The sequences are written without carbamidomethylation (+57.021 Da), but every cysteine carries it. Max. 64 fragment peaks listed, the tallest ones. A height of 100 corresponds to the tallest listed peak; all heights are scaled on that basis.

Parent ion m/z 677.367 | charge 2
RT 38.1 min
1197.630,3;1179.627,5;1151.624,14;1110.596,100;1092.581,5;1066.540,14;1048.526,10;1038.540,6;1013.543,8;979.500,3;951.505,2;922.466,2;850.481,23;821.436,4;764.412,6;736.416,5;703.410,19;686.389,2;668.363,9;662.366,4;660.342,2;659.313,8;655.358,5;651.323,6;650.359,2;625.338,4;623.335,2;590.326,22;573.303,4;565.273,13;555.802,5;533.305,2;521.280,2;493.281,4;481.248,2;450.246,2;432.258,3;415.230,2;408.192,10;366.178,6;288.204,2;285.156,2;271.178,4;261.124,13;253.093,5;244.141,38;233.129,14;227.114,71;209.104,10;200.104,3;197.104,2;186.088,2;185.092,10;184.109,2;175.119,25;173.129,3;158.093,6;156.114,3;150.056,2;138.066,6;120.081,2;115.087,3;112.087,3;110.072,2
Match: SRPYFLGTGSIR
Confidence: 0.99
Lower-ranked matches: none close
Modifications: none | Calculated mass: 1352.7201 Da | Intensity explained: 82% | Backbone bonds with an ion: 10 of 11 | Order taken from the database: S1-R2
Fragment ions:
1110.60,y10
227.11,b2-NH3
244.14,b2
175.12,y1
850.48,y8
590.33,y6
703.41,y7
233.13,internal-PY-CO
1066.54,b10
1151.62,a11
261.12,internal-PY
1048.53,b10-H2O
408.19,internal-PYF
668.36,parent-H2O²⁺
1013.54,y9
764.41,b6
1038.54,a10
651.32,b5
158.09,y1-NH3
1092.58,y10-H2O
555.80,y10²⁺
1179.63,b11
736.42,a6
573.30,y6-NH3
271.18,y2-NH3
625.34,y11-NH3²⁺
821.44,b7
979.50,b9
432.26,y4
112.09,imm R-NH3
533.31,y5
951.51,a9
288.20,y2
686.39,y7-NH3
623.34,a5
521.28,internal-PYFL
481.25,b9-H2O²⁺
120.08,imm F
415.23,y4-NH3

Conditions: Sample species: Homo sapiens. Fragmentation = HCD.